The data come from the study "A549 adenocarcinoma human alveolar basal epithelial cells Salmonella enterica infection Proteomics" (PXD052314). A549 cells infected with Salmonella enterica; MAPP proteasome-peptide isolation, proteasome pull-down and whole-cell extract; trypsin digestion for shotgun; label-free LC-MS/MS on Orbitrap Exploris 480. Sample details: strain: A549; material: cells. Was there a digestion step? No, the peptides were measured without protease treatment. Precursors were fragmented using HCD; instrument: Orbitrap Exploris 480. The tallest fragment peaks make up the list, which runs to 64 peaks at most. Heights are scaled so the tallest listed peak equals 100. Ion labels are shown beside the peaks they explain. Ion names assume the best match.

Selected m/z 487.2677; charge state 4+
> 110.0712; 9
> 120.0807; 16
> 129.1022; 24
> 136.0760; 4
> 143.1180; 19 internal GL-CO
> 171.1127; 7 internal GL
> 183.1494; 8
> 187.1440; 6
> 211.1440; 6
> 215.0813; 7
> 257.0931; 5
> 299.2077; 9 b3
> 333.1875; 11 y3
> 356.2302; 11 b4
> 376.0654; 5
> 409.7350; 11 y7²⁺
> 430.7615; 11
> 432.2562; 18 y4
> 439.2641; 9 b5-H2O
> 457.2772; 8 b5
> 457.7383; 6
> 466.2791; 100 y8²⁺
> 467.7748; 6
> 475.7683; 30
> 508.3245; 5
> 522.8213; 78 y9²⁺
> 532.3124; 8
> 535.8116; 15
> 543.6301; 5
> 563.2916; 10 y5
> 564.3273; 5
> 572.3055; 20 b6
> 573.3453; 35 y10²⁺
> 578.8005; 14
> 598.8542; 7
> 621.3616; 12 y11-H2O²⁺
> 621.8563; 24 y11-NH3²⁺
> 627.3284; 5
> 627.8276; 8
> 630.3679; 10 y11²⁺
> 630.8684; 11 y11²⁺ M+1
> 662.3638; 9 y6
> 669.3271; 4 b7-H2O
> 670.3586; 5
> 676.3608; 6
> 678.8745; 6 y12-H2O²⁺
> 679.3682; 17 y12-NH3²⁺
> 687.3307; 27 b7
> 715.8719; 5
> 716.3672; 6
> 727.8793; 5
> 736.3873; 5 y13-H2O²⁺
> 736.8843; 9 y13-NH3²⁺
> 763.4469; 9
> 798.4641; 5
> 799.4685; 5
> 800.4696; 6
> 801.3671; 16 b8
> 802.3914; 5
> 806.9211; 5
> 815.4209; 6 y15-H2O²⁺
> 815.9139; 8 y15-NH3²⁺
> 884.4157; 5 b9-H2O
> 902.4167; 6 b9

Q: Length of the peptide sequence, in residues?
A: 18 residues long.

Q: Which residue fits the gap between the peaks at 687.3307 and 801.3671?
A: Difference 114.0364, in line with asparagine (N) (residue mass 114.0429).

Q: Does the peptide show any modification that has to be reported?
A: No modifications to list.

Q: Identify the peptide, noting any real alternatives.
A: KGLGTDDNTLIRVMVSRA, very high

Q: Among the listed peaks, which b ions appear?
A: b3, b4, b5, b6, b7, b8 and b9.

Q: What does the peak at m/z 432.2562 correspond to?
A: The peak at m/z 432.2562 comes from y4, that is, the last 4 residues (VSRA), charge 1+.

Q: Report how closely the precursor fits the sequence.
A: m/z calculated: 487.2677. Resulting error: +0.1 ppm.